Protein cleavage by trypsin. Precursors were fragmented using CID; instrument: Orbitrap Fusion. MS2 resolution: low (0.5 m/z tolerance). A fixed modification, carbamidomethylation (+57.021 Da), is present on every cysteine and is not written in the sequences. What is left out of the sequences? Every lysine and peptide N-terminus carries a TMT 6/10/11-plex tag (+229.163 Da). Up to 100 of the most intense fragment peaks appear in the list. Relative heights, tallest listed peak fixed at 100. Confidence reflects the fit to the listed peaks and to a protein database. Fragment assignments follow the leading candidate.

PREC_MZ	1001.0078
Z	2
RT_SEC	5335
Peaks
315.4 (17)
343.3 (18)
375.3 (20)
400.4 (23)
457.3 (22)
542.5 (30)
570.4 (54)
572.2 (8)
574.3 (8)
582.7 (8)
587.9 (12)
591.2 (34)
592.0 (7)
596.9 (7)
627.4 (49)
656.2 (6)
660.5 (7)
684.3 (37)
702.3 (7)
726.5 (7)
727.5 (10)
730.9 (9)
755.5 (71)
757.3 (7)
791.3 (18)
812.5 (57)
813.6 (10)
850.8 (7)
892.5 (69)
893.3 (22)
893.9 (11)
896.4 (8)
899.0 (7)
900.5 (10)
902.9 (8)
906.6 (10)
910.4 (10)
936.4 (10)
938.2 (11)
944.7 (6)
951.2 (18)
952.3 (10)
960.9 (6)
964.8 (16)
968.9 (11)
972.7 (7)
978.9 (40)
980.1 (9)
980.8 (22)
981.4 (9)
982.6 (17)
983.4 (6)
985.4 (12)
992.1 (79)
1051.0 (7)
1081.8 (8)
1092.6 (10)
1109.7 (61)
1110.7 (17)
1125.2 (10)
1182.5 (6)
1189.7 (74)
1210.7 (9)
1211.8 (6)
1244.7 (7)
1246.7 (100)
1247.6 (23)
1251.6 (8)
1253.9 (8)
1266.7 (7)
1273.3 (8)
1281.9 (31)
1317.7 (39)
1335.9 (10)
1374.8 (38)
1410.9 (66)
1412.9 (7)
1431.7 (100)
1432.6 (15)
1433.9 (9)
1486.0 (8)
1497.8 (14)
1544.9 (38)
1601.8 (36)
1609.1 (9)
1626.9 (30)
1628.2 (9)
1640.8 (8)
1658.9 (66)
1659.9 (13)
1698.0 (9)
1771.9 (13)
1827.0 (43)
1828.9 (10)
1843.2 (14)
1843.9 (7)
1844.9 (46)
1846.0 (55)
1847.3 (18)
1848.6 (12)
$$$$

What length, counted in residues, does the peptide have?
19 residues.

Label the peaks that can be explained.
ion	m/z
y_3	375.3
y_5	591.2
y_7	791.3
y_8	892.5
y_10	1092.6
y_11	1189.7
y_12	1246.7
y_13	1317.7
y_14	1374.8
y_15	1431.7
y_16	1544.9
y_17	1601.8
y_18	1658.9
b_1	343.3
b_2	400.4
b_3	457.3
b_4	570.4
b_5	627.4
b_6	684.3
b_7	755.5
b_8	812.5
b_10	980.8
b_11	1109.7
b_12	1210.7
b_13	1281.9
b_14	1410.9
b_15	1497.8
b_16	1626.9
b_17	1698.0
b_18	1827.0
y_5-17	574.3
y_6-18	702.3
y_18-18	1640.8
a_1	315.4
a_4	542.5
a_7	727.5
prec-18^2	992.1
b_8 isotope	813.6
b_11 isotope	1110.7
b_12 isotope	1211.8
y_12 isotope	1247.6
y_15 isotope	1432.6
y_18 isotope	1659.9

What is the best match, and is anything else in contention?
#1 LGGLGGAGPAETAESEAER (0.99)

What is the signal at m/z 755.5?
You are looking at b_7 at m/z 755.5, which corresponds to the first 7 residues (LGGLGGA), charge 1+.

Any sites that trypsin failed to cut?
None were missed.

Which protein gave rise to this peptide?
KIF-binding protein (PAPYR_6610, A0ABQ8UET0), residues 133 to 151.